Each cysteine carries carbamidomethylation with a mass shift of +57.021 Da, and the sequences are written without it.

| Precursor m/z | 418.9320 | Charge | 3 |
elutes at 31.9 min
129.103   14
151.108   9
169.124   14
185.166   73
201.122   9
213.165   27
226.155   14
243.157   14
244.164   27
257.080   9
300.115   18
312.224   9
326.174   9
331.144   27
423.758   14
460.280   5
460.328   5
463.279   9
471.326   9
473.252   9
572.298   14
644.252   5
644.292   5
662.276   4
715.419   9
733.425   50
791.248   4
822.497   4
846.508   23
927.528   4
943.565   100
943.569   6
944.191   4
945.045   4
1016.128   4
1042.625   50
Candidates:
  VLVPLDFVKPK - 0.99
Molecular formula: C62H103N13O14
Monoisotopic mass: 1253.7747 Da
Precursor mass error: -0.5 ppm
Protein match: Fasciclin-like arabinogalactan protein 12 (LOC101491264, A0A1S3E8Z4)
Residues: 218-228
Species: Cicer arietinum
Residues whose order the peaks leave open: V1-L2, D6-F7, V8-K9, P10-K11
Interpreted peaks: 244.16: y(2), 471.33: y(4), 733.43: y(6), 846.51: y(7), 423.76: y(7)^2, 943.57: y(8), 1042.63: y(9), 312.22: b(3), 129.10: y(1)-H2O, 226.16: y(2)-H2O, 715.42: y(6)-H2O, 463.28: y(8)-H2O^2, 185.17: a(2)

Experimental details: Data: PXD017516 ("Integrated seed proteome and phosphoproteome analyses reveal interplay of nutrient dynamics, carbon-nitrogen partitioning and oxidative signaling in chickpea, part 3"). Taxon: Cicer arietinum. Phenol extraction with methanolic ammonium acetate precipitation, TFE-based in-solution trypsin digestion, TiO2 phosphopeptide enrichment; LC-MS/MS on TripleTOF 6600. Protease: trypsin. Instrument for these spectra: TripleTOF 6600.